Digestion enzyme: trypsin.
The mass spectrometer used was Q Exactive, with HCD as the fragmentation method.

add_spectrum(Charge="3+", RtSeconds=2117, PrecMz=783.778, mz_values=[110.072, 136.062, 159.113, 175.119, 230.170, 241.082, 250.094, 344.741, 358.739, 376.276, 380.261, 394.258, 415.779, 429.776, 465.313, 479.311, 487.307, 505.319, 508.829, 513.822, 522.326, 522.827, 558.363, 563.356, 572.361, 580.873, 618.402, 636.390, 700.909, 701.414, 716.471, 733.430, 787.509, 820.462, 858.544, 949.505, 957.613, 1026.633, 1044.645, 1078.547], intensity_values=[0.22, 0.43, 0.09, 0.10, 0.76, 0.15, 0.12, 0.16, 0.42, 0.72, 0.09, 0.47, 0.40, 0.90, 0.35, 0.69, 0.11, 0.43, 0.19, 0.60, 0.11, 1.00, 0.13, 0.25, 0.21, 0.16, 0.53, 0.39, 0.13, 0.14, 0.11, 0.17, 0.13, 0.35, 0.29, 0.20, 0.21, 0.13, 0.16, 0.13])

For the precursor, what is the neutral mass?
2348.312 Da = 3 × (m/z − 1.00728).

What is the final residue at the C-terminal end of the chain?
It is lysine (K).

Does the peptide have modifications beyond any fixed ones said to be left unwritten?
Yes; a TMT 6/10/11-plex tag on the N-terminus, a TMT 6/10/11-plex tag on K1 and a TMT 6/10/11-plex tag on K15.

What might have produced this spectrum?
(+229.16)-K(+229.16)EAAVSVQEESDLEK(+229.16)
Estimated confidence: firm

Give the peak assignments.
b6²⁺ 522.827, b4²⁺ 429.776, tag ion 230.170, y1 376.276, b5²⁺ 479.311, b6-H2O²⁺ 513.822, y3 618.402, b3²⁺ 394.258, y2 505.319, b2²⁺ 358.739, b8²⁺ 636.390, y5 820.462, b4 858.544, b7-H2O²⁺ 563.356, b5 957.613, b7²⁺ 572.361, y6 949.505, y4 733.430, b6 1044.645, b9²⁺+i 701.414, b9²⁺ 700.909, b6-H2O 1026.633, b3 787.509, y7 1078.547, b2 716.471, y2-H2O 487.307

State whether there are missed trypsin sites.
1 altogether: after K1.

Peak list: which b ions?
b2, b3, b4, b5, b6, b7, b8 and b9.

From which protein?
Cytoplasmic dynein 1 intermediate chain 2 (Dync1i2, O88487), residues 41 to 55.